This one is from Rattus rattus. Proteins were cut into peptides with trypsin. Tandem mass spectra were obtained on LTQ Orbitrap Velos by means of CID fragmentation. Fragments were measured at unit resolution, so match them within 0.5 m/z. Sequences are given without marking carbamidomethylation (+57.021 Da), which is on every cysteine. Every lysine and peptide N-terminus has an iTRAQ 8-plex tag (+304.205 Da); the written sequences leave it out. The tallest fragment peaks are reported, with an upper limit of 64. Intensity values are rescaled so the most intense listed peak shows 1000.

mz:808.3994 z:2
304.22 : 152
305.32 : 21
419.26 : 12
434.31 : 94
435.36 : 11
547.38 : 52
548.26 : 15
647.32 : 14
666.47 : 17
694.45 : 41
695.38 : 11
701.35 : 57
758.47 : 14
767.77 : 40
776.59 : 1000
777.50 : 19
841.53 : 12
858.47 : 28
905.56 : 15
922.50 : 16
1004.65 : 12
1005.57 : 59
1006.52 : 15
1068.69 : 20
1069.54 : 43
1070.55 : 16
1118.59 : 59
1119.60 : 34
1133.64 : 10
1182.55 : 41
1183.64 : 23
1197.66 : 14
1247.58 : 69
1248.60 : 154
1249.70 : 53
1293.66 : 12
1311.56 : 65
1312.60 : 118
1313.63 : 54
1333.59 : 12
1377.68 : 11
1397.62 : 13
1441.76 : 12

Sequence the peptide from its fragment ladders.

The uncharged mass of the precursor at m/z 808.3994 (2+) is 1614.784 Da.

Take water plus a proton (19.018) as the start and read the y series from the C-terminus:
y2 304.22: +285.20 = maybe E + R, or V + W; order not shown
y3 419.26: +115.04 = D
y? 1069.54: +650.28 = a gap of unknown composition
y? 1182.55: +113.01 = L/I
From the final y ion to the full peptide (MH+): 433.24 = E with the terminal +304.21

b ladder as read from the N-terminus, with a proton (1.007) as the base:
b1 434.31: +433.30 = E with the terminal +304.21
b2 547.38: +113.07 = L/I
b3 694.45: +147.07 = F
b4 841.53: +147.08 = maybe F, or M(+15.99)
b6 1068.69: +227.16 = maybe A + R, or L/I + N, or Q + V; order not shown
b7 1197.66: +128.97 = E
b8 1312.60: +114.94 = D
b9 1441.76: +129.16 = E
From the last b ion to the whole peptide (MH+ - H2O): 156.02 = R

From these steps alone: ELF[147.08][227.16]EDER. Any L could be I.

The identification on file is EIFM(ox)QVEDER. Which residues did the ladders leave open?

M(ox) weighs 147.035, for the gap of 147.08.
QV weighs 227.127, for the gap of 227.16.
The peptide's calculated mass is 1614.787 Da.

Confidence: near certain, 99%
Labelled peaks: 304.22 (y2); 419.26 (y3); 434.31 (b1); 435.36 (b1 isotope); 547.38 (b2); 666.47 (a3); 694.45 (b3); 695.38 (b3 isotope); 841.53 (b4); 1068.69 (b6); 1069.54 (y8); 1070.55 (y8 isotope); 1182.55 (y9); 1183.64 (y9 isotope); 1197.66 (b7); 1312.60 (b8); 1313.63 (b8 isotope); 1441.76 (b9)